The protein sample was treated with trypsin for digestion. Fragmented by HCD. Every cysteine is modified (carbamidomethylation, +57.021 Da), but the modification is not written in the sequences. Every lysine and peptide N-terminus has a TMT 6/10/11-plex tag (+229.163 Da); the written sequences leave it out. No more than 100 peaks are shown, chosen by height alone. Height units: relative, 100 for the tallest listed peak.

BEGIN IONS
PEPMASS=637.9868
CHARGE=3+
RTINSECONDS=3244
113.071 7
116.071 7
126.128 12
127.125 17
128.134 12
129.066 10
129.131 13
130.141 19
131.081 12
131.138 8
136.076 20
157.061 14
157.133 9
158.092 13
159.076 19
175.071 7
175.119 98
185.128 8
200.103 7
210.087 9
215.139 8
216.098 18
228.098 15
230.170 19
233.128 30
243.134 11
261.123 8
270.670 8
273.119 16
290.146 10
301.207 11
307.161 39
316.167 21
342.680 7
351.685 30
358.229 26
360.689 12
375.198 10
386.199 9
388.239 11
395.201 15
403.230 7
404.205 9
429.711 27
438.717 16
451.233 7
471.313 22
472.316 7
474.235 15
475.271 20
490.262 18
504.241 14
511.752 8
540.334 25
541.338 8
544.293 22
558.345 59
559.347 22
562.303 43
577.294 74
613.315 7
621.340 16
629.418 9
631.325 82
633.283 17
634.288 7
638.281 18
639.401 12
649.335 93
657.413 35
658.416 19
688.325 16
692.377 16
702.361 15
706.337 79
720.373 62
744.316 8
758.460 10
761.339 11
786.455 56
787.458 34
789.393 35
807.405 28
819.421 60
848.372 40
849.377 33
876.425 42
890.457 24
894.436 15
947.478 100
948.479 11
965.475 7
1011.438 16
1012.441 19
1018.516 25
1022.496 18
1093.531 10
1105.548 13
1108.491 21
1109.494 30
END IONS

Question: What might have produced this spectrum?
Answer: ASSSSASSAGALESSLDR [99%]

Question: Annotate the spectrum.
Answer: reporter at 126.128, reporter at 127.125, reporter at 128.134, int(AG) at 129.066, reporter at 129.131, reporter at 130.141, int(SA-CO) at 131.081, reporter at 131.138, int(SS-H2O) at 157.061, int(AL-CO) at 157.133, y_1-NH3 at 158.092, int(SA) at 159.076, int(SS) at 175.071, y_1 at 175.119, int(AL) at 185.128, int(AGA) at 200.103, int(LE-CO) at 215.139, int(SAG) at 216.098, cleaved tag at 230.170, int(LE) at 243.134, y_2-NH3 at 273.119, y_2 at 290.146, b_1 at 301.207, y_3-NH3 at 386.199, b_2 at 388.239, y_3 at 403.230, b_3 at 475.271, y_4 at 490.262, b_4-H2O at 544.293, b_4 at 562.303, y_5 at 577.294, a_5 at 621.340, b_5-H2O at 631.325, b_5 at 649.335, y_6-H2O at 688.325, a_6 at 692.377, b_6-H2O at 702.361, y_6 at 706.337, b_6 at 720.373, b_7-H2O at 789.393, b_7 at 807.405, y_7 at 819.421, b_8-H2O at 876.425, y_8 at 890.457, b_8 at 894.436, y_9 at 947.478, y_9 iso1 at 948.479, b_9 at 965.475, y_10 at 1018.516, b_10 at 1022.496, b_11 at 1093.531, y_11 at 1105.548

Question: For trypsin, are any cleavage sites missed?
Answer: No.

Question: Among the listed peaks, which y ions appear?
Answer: y1, y2, y3, y4, y5, y6, y7, y8, y9, y10 and y11.

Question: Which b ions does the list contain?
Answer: b1, b2, b3, b4, b5, b6, b7, b8, b9, b10 and b11.